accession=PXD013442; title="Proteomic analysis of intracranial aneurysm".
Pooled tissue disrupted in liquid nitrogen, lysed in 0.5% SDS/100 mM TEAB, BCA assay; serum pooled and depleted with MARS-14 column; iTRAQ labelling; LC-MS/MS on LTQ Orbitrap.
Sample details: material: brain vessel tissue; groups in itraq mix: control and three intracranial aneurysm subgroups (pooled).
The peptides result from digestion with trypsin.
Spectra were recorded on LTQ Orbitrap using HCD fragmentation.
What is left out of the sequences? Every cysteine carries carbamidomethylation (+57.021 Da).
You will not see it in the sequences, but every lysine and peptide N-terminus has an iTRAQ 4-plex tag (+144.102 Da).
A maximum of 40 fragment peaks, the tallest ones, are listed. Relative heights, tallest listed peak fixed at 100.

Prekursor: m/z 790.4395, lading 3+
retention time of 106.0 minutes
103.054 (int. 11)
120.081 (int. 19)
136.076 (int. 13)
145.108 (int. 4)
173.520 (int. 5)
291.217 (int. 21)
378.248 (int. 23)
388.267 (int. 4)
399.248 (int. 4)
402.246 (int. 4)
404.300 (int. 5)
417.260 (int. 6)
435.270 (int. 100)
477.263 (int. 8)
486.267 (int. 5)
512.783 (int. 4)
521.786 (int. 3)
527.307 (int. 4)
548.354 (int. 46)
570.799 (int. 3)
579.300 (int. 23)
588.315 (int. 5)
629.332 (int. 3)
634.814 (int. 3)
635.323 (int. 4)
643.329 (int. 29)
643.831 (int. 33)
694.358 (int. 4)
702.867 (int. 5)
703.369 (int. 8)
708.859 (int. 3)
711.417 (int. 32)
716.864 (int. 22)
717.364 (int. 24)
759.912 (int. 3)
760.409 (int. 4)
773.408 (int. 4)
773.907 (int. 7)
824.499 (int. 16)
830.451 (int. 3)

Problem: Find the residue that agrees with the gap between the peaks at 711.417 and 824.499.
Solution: Between the peaks lies a gap of 113.082, matching leucine or isoleucine (L/I), for which the residue mass is 113.084.

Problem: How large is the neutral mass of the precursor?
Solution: The expression (m/z − 1.00728) × 3 evaluates to 2368.297 Da.

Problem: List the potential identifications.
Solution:
* RPELTETADQFILYLGSK | 99%

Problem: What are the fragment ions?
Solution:
imm(F)	120.08
imm(Y)	136.08
y1+	291.22
y2+	378.25
y3-H2O+	417.26
y3+	435.27
b7-H2O++	477.26
b7++	486.27
b8-H2O++	512.78
b8++	521.79
b3+	527.31
y4+	548.35
b9++	579.30
b10-NH3++	634.81
b10++	643.33
b10++ M+1	643.83
y5+	711.42
b11++	716.86
b11++ M+1	717.36
b12++	773.41
b12++ M+1	773.91
y6+	824.50

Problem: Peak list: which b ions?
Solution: b3, b7, b8, b9, b10, b11 and b12.

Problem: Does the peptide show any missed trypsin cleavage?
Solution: None were missed.